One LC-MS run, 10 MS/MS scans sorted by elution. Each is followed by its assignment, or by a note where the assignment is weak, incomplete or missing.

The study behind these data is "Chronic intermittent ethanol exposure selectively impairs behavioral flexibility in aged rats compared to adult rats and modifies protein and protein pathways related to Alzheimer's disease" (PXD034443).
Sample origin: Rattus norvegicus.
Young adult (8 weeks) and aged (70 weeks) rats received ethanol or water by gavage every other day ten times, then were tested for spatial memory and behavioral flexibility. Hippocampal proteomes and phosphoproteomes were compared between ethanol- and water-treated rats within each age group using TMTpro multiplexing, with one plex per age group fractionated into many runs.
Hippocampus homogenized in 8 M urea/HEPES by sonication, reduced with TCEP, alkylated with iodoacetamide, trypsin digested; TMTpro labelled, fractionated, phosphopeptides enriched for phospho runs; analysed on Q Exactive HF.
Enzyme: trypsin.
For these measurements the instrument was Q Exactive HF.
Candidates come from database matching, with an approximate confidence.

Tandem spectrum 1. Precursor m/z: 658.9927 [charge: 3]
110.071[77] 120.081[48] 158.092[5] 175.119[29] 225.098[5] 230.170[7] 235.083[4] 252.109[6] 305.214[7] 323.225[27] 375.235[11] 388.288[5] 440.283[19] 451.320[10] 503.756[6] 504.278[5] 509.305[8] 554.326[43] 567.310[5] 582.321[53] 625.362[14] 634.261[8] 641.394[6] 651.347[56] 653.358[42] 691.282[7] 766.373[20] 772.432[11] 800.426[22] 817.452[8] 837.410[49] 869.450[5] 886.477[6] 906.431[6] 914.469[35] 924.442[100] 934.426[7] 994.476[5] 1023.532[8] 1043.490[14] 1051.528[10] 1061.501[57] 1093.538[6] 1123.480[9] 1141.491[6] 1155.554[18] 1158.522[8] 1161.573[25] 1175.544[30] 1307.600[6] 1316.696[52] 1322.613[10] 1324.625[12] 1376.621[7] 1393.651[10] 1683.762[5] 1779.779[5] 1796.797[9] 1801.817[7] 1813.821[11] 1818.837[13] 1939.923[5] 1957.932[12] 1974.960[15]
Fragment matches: no assignments
Best hit: none found

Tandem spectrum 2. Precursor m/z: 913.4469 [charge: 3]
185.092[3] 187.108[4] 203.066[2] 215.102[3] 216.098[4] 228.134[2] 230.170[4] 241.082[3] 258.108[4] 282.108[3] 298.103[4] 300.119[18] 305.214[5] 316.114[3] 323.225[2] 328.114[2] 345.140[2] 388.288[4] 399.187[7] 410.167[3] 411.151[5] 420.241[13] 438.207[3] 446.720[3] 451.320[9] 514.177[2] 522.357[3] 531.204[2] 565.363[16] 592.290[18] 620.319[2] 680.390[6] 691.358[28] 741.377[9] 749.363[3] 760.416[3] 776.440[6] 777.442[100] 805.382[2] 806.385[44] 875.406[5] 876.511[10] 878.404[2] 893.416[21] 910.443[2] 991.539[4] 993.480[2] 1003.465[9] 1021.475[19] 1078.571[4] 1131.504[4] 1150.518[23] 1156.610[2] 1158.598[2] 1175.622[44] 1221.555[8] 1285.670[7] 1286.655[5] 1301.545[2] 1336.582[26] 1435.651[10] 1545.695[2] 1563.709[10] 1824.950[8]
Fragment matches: 451.320 [y1 +K(tmtpro)], 565.363 [y2 +N], 680.390 [y3 +D], 777.442 [y4 +P], 876.511 [y5 +V], 991.539 [y6 +D], 1078.571 [y7 +S], 1175.622 [y8 +P], 420.241 [b1 +(tmtpro)-N(deam)], 592.290 [b3 +GD], 691.358 [b4 +V], 806.385 [b5 +D], 893.416 [b6 +S], 1021.475 [b7 +Q], 1150.518 [b8 +E], 1221.555 [b9 +A], 1336.582 [b10 +D], 1435.651 [b11 +V], 1563.709 [b12 +Q], 760.416 [y4-NH3], 1158.598 [y8-NH3], 1285.670 [y9-H2O], 1286.655 [y9-NH3], 875.406 [b6-H2O], 1003.465 [b7-H2O], 1545.695 [b12-H2O], 993.480 [a7], 185.092 [internal PS], 187.108 [internal DV-CO], 203.066 [internal DS], 215.102 [internal DV], 216.098 [internal SQ], 228.134 [internal VQ], 258.108 [internal QE], 282.108 [internal PSD-H2O], 298.103 [internal EAD-H2O], 300.119 [internal PSD], 316.114 [internal EAD], 345.140 [internal SQE], 399.187 [internal PSDV], 305.214 [cleaved tag]
Best hit: (tmtpro)-N(deam)GDVDSQEADVQPSDVPDNK(tmtpro), probability 99%
PTMs: a TMTpro tag on the N-terminus, deamidation on N1 and a TMTpro tag on K20 | Share of listed intensity explained: 87% | Order not fixed by the main ion series: G2-D3

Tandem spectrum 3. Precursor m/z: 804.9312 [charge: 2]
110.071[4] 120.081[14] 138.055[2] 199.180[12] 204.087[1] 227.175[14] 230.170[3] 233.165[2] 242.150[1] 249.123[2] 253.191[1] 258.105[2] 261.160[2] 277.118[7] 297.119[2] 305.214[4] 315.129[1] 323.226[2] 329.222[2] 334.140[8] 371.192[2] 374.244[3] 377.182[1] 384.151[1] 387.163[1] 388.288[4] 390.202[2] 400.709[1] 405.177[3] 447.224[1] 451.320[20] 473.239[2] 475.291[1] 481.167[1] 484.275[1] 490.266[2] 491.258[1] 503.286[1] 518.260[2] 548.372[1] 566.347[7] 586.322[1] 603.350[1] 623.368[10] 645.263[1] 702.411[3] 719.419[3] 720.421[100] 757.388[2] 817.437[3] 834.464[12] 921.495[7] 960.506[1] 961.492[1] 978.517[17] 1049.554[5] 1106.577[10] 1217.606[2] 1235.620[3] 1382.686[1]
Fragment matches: 451.320 [y1 +K(tmtpro)], 566.347 [y2 +D], 623.368 [y3 +G], 720.421 [y4 +P], 834.464 [y5 +N], 921.495 [y6 +S], 978.517 [y7 +G], 1049.554 [y8 +A], 1106.577 [y9 +G], 1235.620 [y10 +E], 1382.686 [y11 +F], 227.175 [b2 +LL], 374.244 [b3 +F], 503.286 [b4 +E], 702.411 [y4-H2O], 817.437 [y5-NH3], 960.506 [y7-H2O], 961.492 [y7-NH3], 1217.606 [y10-H2O], 757.388 [b8-H2O], 199.180 [a2], 475.291 [a4], 233.165 [internal LF-CO], 249.123 [internal FE-CO], 261.160 [internal LF], 277.118 [internal FE], 315.129 [internal EGAG], 334.140 [internal FEG], 384.151 [internal NPGD], 390.202 [internal LFE], 405.177 [internal FEGA], 447.224 [internal LFEG], 120.081 [imm. F], 305.214 [cleaved tag]
Best hit: LLFEGAGSNPGDK(tmtpro), probability 99%
PTMs: a TMTpro tag on K13 | Share of listed intensity explained: 86% | Order not fixed by the main ion series: none

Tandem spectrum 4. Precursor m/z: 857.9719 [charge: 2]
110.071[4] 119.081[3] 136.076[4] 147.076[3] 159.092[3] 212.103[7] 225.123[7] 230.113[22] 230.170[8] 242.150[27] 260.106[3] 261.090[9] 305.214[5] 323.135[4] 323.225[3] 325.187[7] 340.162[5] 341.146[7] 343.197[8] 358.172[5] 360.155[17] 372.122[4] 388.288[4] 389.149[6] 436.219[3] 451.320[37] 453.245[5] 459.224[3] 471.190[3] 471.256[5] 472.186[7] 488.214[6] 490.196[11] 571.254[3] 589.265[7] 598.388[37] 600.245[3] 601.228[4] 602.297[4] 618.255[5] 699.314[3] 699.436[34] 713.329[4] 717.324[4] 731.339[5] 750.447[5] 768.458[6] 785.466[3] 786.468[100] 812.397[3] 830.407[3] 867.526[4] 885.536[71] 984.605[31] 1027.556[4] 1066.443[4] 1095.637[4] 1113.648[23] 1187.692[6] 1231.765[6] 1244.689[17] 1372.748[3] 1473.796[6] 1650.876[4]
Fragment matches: 451.320 [y1 +K(tmtpro)], 598.388 [y2 +F], 699.436 [y3 +T], 786.468 [y4 +S], 885.536 [y5 +V], 984.605 [y6 +V], 1113.648 [y7 +E], 1244.689 [y8 +M], 1372.748 [y9 +Q], 1473.796 [y10 +T], 242.150 [b2 +IQ], 343.197 [b3 +T], 471.256 [b4 +Q], 602.297 [b5 +M], 731.339 [b6 +E], 830.407 [b7 +V], 768.458 [y4-H2O], 867.526 [y5-H2O], 1095.637 [y7-H2O], 225.123 [b2-NH3], 325.187 [b3-H2O], 453.245 [b4-H2O], 713.329 [b6-H2O], 812.397 [b7-H2O], 212.103 [internal QT-H2O], 230.113 [internal QT], 260.106 [internal QM], 261.090 [internal ME], 340.162 [internal QTQ-H2O], 358.172 [internal QTQ], 389.149 [internal QME], 459.224 [internal MEVV], 488.214 [internal QMEV], 490.196 [internal TQME], 305.214 [cleaved tag]
Best hit: IQTQMEVVSTFK(tmtpro), probability 99%
PTMs: a TMTpro tag on K12 | Share of listed intensity explained: 79% | Order not fixed by the main ion series: I1-Q2

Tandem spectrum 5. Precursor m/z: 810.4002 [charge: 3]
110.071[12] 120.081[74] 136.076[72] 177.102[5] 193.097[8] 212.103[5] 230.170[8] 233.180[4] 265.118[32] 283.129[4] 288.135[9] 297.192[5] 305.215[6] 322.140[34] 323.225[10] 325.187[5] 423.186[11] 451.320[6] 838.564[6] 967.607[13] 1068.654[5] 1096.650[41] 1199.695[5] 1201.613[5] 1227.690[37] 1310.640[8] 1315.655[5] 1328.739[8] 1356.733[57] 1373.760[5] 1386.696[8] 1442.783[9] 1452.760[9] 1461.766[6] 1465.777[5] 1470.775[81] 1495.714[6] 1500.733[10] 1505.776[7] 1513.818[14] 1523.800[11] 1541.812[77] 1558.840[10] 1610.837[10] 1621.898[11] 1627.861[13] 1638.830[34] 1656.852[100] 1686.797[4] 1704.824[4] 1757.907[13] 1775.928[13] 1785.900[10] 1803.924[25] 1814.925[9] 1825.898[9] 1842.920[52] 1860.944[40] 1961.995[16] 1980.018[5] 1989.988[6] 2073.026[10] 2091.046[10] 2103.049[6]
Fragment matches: 283.129 [y2 +YT], 423.186 [y4 +T(-h2o)G], 838.564 [b2 +(tmtpro)-TK(tmtpro)], 967.607 [b3 +E], 1096.650 [b4 +E], 1227.690 [b5 +M], 1356.733 [b6 +E], 1470.775 [b7 +N], 1541.812 [b8 +A], 265.118 [y2-H2O], 322.140 [y3-H2O], 1452.760 [b7-H2O], 1523.800 [b8-H2O], 1638.830 [b9-NH3], 1785.900 [b10-NH3], 1842.920 [b11-NH3], 1989.988 [b12-NH3], 2073.026 [b13-NH3], 1068.654 [a4], 1199.695 [a5], 1328.739 [a6], 1442.783 [a7], 1513.818 [a8], 288.135 [internal GFT(-h2o)], 120.081 [imm. F], 136.076 [imm. Y], 305.215 [cleaved tag]
Best hit: (tmtpro)-TK(tmtpro)EEMENANFGFT(-h2o)GYT, probability 70%; alternatively (tmtpro)-TK(tmtpro)EEMENANFGFTGYT(-h2o), probability 15%

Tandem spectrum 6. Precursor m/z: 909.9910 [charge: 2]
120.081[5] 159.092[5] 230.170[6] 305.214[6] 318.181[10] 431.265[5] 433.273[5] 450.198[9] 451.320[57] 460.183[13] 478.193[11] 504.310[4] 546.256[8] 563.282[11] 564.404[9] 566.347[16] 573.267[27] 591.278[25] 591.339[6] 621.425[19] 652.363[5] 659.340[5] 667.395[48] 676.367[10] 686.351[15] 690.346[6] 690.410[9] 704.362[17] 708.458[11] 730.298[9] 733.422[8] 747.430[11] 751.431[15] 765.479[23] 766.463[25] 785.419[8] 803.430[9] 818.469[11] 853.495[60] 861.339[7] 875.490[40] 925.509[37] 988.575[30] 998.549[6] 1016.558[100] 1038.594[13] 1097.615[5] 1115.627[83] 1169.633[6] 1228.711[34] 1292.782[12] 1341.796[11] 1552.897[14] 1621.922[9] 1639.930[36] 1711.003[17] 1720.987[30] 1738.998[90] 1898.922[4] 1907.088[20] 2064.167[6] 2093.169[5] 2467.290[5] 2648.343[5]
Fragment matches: 451.320 [y1 +K(tmtpro)], 566.347 [y2 +D], 667.395 [y3 +T], 766.463 [y4 +V], 853.495 [y5 +S], 1016.558 [y6 +Y], 1115.627 [y7 +V], 1228.711 [y8 +I], 1341.796 [y9 +L], 478.193 [b5], 591.278 [b6 +L], 704.362 [b7 +I], 803.430 [b8 +V], 998.549 [y6-H2O], 1097.615 [y7-H2O], 460.183 [b5-H2O], 573.267 [b6-H2O], 686.351 [b7-H2O], 785.419 [b8-H2O], 450.198 [a5], 563.282 [a6], 676.367 [a7], 318.181 [internal GFL], 431.265 [internal GFLI], 120.081 [imm. F], 305.214 [cleaved tag]
Best hit: TGDGFLIVYSVTDK(tmtpro), probability 99%
PTMs: a TMTpro tag on K14 | Share of listed intensity explained: 53% | Order not fixed by the main ion series: T1-F5

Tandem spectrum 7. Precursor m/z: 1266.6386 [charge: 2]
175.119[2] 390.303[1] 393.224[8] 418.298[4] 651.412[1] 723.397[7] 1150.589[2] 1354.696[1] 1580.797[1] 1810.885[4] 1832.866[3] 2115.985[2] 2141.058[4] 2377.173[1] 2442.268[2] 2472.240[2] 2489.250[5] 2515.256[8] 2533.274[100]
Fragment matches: 175.119 [y1 +R], 393.224 [y3 +FA], 1150.589 [y10], 418.298 [b1 +(tmtpro)-L], 723.397 [b4 +PAD(na)], 390.303 [a1]
Best hit: (tmtpro)-LPADTEVVC(cam)APPTAYIDFAR, carrying a sodium ion in place of a proton (+21.982 Da) at an undetermined site, probability 40%

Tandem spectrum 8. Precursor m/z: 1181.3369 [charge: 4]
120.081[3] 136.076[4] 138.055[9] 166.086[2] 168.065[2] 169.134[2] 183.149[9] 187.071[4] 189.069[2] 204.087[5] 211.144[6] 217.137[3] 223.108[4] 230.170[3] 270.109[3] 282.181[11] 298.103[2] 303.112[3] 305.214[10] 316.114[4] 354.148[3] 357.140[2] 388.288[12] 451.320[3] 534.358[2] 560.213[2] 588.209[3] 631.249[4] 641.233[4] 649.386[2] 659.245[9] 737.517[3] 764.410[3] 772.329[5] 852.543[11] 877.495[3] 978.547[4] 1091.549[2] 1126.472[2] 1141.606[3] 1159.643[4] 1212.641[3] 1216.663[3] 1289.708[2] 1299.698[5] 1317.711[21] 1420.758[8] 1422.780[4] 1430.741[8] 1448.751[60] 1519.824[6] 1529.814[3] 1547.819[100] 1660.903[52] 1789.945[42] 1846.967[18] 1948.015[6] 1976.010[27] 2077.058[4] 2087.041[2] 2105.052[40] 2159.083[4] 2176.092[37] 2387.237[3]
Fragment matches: 166.086 [y1 +F], 223.108 [y2 +G], 354.148 [y3 +M], 737.517 [b1 +(tmtpro)-K(tmtpro)], 852.543 [b2 +D], 1159.643 [b4 +FC(cam)], 1216.663 [b5 +G], 1317.711 [b6 +T], 1448.751 [b7 +M], 1547.819 [b8 +V], 1660.903 [b9 +I], 1789.945 [b10 +E], 1846.967 [b11 +G], 1976.010 [b12 +E], 2105.052 [b13 +E], 2176.092 [b14 +A], 1299.698 [b6-H2O], 1430.741 [b7-H2O], 1529.814 [b8-H2O], 2087.041 [b13-H2O], 1289.708 [a6], 1420.758 [a7], 1519.824 [a8], 1948.015 [a12], 2077.058 [a13], 183.149 [internal PI-CO], 187.071 [internal EG], 189.069 [internal MG], 211.144 [internal PI], 270.109 [internal PDG], 282.181 [internal API], 298.103 [internal EGE-H2O], 303.112 [internal C(cam)AA], 316.114 [internal EGE], 357.140 [internal PDGS], 534.358 [internal TK(tmtpro)], 588.209 [internal PDGSC(cam)A], 649.386 [internal DTK(tmtpro)], 764.410 [internal DDTK(tmtpro)], 120.081 [imm. F], 136.076 [imm. Y], 305.214 [cleaved tag]
Best hit: (tmtpro)-K(tmtpro)DFC(cam)GTMVIEGEEAPIAYTLDDTK(tmtpro)PDGSC(cam)AAIMGF, probability 90%
PTMs: a TMTpro tag on the N-terminus, a TMTpro tag on K1, carbamidomethylation on C4, a TMTpro tag on K24 and carbamidomethylation on C29 | Share of listed intensity explained: 86% | Order not fixed by the main ion series: F3-C4, P15-I32

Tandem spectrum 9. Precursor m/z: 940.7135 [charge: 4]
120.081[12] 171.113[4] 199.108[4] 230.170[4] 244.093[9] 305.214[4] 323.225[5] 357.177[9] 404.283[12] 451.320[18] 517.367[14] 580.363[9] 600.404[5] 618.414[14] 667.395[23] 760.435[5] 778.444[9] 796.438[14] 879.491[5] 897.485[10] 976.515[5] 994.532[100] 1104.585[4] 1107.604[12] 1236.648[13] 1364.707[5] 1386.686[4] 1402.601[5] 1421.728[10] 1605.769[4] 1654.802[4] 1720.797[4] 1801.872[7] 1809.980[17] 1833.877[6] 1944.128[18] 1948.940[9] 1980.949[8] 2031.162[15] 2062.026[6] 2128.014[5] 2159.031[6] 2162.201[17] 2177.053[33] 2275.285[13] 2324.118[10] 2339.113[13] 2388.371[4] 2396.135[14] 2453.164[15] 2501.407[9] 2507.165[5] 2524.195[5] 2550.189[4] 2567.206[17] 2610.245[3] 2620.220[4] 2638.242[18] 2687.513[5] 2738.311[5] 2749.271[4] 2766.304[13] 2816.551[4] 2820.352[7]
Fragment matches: 451.320 [y1 +K(tmtpro)], 580.363 [y2 +E], 667.395 [y3 +S], 796.438 [y4 +E], 897.485 [y5 +T], 1720.797 [y12], 1833.877 [y13 +L], 1980.949 [y14 +F], 2128.014 [y15 +F], 2339.113 [y17 +PN], 2396.135 [y18 +G], 2524.195 [y19 +Q], 404.283 [b1 +(tmtpro)-V], 517.367 [b2 +L], 618.414 [b3 +T], 778.444 [b4 +C(cam)], 879.491 [b5 +T], 1107.604 [b7 +DL], 1236.648 [b8 +E], 1364.707 [b9 +Q], 1421.728 [b10 +G], 2177.053 [b16], 2324.118 [b17 +F], 2453.164 [b18 +E], 2567.206 [b19 +N], 2638.242 [b20 +A], 2766.304 [b21 +Q], 1104.585 [y7-H2O], 2507.165 [y19-NH3], 600.404 [b3-H2O], 760.435 [b4-H2O], 976.515 [b6-H2O], 2159.031 [b16-H2O], 2550.189 [b19-NH3], 2620.220 [b20-H2O], 2749.271 [b21-NH3], 2610.245 [a20], 2738.311 [a21], 171.113 [internal PT-CO], 199.108 [internal PT], 244.093 [internal EN], 120.081 [imm. F], 305.214 [cleaved tag]
Best hit: (tmtpro)-VLTC(cam)TDLEQGPNFFLDFENAQPTESEK(tmtpro) + a sodium ion in place of a proton (+21.982 Da) (site open), probability 90%

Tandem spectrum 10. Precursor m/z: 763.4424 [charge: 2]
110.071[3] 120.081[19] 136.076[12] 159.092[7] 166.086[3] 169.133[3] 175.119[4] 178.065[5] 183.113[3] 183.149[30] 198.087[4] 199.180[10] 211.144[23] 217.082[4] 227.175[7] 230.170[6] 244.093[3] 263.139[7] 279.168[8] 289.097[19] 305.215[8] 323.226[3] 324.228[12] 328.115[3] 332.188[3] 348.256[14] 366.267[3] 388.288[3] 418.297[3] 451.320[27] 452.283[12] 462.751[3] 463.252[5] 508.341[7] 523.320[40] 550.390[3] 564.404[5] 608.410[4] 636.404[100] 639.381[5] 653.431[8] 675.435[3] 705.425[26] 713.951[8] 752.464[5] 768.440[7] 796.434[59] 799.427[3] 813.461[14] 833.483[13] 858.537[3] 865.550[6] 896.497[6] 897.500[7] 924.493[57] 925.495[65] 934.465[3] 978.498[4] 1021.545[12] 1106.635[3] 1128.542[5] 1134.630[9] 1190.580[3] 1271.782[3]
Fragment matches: 166.086 [y1 +F], 279.168 [y2 +L], 452.283 [b1 +(tmtpro)-F], 523.320 [b2 +A], 636.404 [b3 +L], 796.434 [b4 +C(cam)], 924.493 [b5 +Q], 1021.545 [b6 +P], 1134.630 [b7 +L], 608.410 [a3], 768.440 [a4], 896.497 [a5], 1106.635 [a7], 183.149 [internal PL-CO], 199.180 [internal LL-CO], 211.144 [internal PL], 227.175 [internal LL], 289.097 [internal C(cam)Q], 324.228 [internal PLL], 120.081 [imm. F], 305.215 [cleaved tag], 897.500 [a5 iso1], 925.495 [b5 iso1]
Best hit: (tmtpro)-FALC(cam)QPLLLF, probability 99%
PTMs: a TMTpro tag on the N-terminus and carbamidomethylation on C4 | Share of listed intensity explained: 67% | Order not fixed by the main ion series: none